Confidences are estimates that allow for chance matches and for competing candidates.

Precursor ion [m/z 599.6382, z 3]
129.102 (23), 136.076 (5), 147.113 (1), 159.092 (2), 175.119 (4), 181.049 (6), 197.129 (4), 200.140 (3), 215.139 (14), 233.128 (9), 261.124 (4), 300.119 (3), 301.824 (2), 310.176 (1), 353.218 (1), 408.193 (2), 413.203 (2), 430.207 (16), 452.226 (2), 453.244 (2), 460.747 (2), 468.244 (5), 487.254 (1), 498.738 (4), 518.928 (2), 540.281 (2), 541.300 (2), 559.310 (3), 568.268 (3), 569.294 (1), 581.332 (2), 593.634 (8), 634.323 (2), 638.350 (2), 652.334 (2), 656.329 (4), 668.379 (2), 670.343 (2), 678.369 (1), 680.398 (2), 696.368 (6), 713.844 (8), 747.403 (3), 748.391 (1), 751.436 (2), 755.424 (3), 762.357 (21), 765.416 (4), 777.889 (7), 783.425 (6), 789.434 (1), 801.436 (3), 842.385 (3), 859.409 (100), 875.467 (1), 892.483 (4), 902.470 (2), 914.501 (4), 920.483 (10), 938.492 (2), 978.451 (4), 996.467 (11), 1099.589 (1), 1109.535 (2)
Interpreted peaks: y1+ (175.12); y3+ (452.23); y5+ (762.36); y6+ (859.41); y6++ (430.21); y7+ (996.47); y7++ (498.74); y10++ (656.33); y11++ (713.84); y12++ (777.89); y12+++ (518.93); b7+ (801.44); b8+ (938.49); y6-NH3+ (842.39); b3-H2O+ (353.22); b4-H2O+ (468.24); b5-H2O+ (569.29); b6-H2O+ (670.34); b7-H2O+ (783.43); b8-H2O+ (920.48); b8-H2O++ (460.75); a2+ (215.14); parent-H2O+++ (593.63); internal PY-CO (233.13); internal PY (261.12); internal PYF (408.19); internal TTLH (453.24); imm Y (136.08)
ID: ELKDTTLHPYFNYR
Estimated confidence: very strong
Modified residues: none
Molecular formula: C83H121N21O24
Calculated mass: 1795.8893 Da
Error: +1.9 ppm
Explained intensity: 70%
Backbone bonds with an ion: 8 of 13
Observed mass: 1795.893 Da
Order not fixed by the main ion series: E1-L2, T5-L7, Y10-F11, N12-Y13

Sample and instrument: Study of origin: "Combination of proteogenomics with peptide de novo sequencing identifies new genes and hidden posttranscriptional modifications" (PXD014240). The sample was taken from Sordaria macrospora. Recorded for this sample: strain: R19027 (wild type); genotype: wild type; genome: PRJNA391581; material: mycelium; time: 7 days; medium: BMM liquid medium; method: trypsin digestion, pH 8. The sample was digested using trypsin.